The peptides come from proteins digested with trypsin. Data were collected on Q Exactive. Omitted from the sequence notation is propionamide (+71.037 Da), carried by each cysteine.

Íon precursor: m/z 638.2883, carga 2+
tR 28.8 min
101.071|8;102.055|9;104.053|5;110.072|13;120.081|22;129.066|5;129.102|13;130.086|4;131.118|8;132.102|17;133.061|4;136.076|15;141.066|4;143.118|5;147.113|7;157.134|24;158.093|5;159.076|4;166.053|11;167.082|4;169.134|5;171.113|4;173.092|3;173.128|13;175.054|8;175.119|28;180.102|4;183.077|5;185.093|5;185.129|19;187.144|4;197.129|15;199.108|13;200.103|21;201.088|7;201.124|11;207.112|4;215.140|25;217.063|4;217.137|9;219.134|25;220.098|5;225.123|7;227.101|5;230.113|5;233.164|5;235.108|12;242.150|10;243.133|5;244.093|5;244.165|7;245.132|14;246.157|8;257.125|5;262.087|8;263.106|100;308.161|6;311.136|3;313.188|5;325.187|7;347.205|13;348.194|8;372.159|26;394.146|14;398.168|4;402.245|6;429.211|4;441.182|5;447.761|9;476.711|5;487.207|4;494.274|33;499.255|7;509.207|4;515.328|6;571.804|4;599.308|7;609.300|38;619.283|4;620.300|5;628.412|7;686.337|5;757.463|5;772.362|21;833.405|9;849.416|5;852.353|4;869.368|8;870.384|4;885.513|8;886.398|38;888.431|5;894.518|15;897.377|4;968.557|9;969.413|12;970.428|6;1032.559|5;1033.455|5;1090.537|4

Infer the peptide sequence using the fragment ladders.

In neutral form, the 2+ precursor at m/z 638.2883 has a mass of 1274.562 Da.

y ions, from the C-terminus, starting at water plus a proton (19.018):
y1 175.119: +156.101 = R
y2 246.157: +71.038 = A
y3 347.205: +101.048 = T
y4 494.274: +147.069 = F
y5 609.300: +115.026 = D
y6 772.362: +163.062 = Y
Mass difference, last y ion to MH+: 503.21 = a stretch that the mass alone does not identify

These singly charged ions give only part of the sequence: <gap 503.21>YDFTAR.

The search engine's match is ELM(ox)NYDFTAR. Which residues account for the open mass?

ELM(ox)N accounts for the 503.21 gap (calc. 503.205).
Calculated mass 1274.560 Da; observed 1274.562 Da.

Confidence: 0.99
Fragment ions: 102.055 [a1], 104.053 [immonium M], 120.081 [immonium F], 136.076 [immonium Y], 158.093 [y1-NH3], 175.119 [y1], 215.140 [a2], 225.123 [b2-H2O], 243.133 [b2], 246.157 [y2], 347.205 [y3], 372.159 [b3-H2O], 494.274 [y4], 609.300 [y5], 772.362 [y6]